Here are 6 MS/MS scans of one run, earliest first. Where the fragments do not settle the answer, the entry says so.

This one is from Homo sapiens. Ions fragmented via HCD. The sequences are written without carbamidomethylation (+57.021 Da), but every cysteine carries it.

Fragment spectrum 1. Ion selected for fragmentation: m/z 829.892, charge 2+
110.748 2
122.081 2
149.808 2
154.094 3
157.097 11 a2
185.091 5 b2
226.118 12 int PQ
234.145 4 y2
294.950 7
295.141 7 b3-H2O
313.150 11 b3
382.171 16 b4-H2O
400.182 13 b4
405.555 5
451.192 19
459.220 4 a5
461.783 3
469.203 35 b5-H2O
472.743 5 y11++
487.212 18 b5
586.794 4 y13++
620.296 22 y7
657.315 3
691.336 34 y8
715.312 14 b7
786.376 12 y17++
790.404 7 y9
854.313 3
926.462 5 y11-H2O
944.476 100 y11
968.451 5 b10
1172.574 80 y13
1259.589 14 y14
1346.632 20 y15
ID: SPQSSPMPGVAGGSGQSK [firm]
Cleavages seen: 10 of 17

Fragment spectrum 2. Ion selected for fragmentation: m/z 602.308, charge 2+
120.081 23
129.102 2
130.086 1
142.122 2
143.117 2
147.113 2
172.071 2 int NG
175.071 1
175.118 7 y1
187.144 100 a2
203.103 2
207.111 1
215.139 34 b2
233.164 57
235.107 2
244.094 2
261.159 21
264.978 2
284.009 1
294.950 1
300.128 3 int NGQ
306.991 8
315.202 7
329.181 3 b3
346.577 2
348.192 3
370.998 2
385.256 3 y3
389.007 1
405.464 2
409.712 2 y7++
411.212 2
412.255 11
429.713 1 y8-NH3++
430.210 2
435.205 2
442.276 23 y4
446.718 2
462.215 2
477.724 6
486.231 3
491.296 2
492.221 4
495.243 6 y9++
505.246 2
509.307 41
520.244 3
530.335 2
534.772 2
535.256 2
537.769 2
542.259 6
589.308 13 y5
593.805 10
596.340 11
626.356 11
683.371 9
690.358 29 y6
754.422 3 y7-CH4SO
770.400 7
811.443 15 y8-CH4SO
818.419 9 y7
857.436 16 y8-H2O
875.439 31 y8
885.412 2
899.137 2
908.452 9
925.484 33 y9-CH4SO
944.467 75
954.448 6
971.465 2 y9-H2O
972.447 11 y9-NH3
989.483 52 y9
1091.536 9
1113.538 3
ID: TLNGQTM(+15.99)GPLR [firm]
Cleavages seen: 8 of 10
Further peaks fit a co-eluting peptide: LFSSSSSPPPAK (2+), giving y1 147.113, b2 261.159, y3 315.202, b3 348.192, y4 412.255, y5 509.307, y6 596.340, y7 683.371, y8 770.400, y10 944.467, y11 1091.536

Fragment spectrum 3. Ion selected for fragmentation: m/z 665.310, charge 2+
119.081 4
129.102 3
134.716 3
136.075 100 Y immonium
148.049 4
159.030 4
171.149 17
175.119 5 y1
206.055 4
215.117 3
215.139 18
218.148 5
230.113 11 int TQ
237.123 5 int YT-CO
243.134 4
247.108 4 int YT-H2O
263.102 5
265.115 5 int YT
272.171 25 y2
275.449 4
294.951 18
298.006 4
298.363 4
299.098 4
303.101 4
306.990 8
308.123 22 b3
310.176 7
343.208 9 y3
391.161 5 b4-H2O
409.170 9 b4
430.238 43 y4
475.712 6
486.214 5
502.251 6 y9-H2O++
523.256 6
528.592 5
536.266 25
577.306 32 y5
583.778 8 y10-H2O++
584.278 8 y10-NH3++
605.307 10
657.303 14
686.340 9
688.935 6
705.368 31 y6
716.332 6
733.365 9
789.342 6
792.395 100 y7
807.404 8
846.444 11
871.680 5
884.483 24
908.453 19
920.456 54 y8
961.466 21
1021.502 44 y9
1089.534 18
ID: SGYTQSQFSAPR via the M+1 peak [good]
Cleavages seen: 9 of 11

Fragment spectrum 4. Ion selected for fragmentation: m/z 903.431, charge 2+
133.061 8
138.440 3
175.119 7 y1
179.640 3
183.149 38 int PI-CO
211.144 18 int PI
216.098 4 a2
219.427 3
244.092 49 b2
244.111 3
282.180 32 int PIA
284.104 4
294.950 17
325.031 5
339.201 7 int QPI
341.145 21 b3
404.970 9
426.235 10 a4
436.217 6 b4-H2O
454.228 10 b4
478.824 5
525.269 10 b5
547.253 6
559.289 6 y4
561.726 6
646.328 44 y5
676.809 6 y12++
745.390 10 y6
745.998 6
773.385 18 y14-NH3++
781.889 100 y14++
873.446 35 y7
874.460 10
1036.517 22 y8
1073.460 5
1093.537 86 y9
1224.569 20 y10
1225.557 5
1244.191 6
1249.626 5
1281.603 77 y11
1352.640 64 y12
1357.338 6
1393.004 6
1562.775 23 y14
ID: N(+0.98)QPIAGMGYQVSQQQR [tentative]; NQ(+0.98)PIAGMGYQVSQQQR [tentative]
The doubt is over which residue is modified.

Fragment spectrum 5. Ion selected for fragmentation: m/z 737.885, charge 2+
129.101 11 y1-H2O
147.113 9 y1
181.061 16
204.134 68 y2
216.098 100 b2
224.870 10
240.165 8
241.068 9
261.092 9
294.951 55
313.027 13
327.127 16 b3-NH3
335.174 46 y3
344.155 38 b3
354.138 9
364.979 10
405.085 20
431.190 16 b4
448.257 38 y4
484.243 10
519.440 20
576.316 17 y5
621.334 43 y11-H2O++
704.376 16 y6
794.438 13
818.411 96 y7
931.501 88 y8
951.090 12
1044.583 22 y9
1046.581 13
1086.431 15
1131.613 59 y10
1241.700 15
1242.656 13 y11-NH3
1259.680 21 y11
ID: SQQSLLNQQLMGK [firm]
Cleavages seen: 11 of 12

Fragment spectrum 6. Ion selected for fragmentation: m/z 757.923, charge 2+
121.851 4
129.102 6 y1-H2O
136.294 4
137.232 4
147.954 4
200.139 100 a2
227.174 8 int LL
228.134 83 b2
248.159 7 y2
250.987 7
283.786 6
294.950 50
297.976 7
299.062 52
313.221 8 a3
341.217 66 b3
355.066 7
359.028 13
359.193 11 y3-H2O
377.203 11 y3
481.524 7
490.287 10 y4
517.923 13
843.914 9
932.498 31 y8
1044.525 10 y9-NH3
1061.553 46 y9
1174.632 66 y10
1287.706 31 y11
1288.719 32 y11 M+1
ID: NLLLENSQLLETK [firm]
Cleavages seen: 7 of 12